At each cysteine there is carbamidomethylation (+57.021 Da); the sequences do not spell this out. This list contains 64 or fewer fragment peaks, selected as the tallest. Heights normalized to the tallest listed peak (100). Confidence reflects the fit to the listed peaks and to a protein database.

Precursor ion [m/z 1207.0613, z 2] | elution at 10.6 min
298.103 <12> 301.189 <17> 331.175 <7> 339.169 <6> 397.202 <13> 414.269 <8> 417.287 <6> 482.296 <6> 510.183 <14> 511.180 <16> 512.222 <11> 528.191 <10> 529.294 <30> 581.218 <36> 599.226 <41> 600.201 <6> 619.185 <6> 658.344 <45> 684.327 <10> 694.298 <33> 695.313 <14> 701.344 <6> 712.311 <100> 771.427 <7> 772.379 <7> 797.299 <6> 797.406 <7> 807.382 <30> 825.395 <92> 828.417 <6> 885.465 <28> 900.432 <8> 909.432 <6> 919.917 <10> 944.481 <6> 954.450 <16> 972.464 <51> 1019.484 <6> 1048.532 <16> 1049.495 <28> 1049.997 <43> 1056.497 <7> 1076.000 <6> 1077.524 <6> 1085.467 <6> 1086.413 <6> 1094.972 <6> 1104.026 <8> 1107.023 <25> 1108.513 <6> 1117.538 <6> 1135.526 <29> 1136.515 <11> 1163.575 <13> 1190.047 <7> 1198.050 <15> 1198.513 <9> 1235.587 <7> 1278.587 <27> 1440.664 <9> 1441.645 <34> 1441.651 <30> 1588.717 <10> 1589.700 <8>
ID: EADPDALLFYN(deam)DYNIEDLGPK (99%)
PTMs: deamidation on N11 | Monoisotopic mass: 2412.1009 Da | Error: +3.0 ppm | Intensity explained: 73% | Bonds covered: 16 of 20 | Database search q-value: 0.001 | Protein's organism: Acetivibrio thermocellus | Measured neutral mass: 2412.108 Da | Order not fixed by the main ion series: E1-A2, P4-D5, G19-K21
Marked peaks:
712.311: b7
825.395: b8
972.464: b9
658.344: y6
1049.997: y18++ 13C
599.226: b6
581.218: b6-H2O
694.298: b7-H2O
1441.651: y12
529.294: y5
807.382: b8-H2O
1135.526: b10
885.465: y8
1049.495: y18++
1278.587: y11
1107.023: y19++
301.189: y3
1048.532: y9
954.450: b9-H2O
1198.050: prec-H2O++
510.183: b5-H2O
1163.575: y10
298.103: b3-H2O
1588.717: y13
528.191: b5
414.269: y4
797.406: a8
771.427: y7
1117.538: b10-H2O

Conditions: Biological source: Acetivibrio thermocellus DSM 2360. Conditions of this sample: strain: DSM 2360; material: secretome; medium: MTC medium with cellobiose. Protease for the digest: trypsin. Mass spectrometer used: timsTOF HT.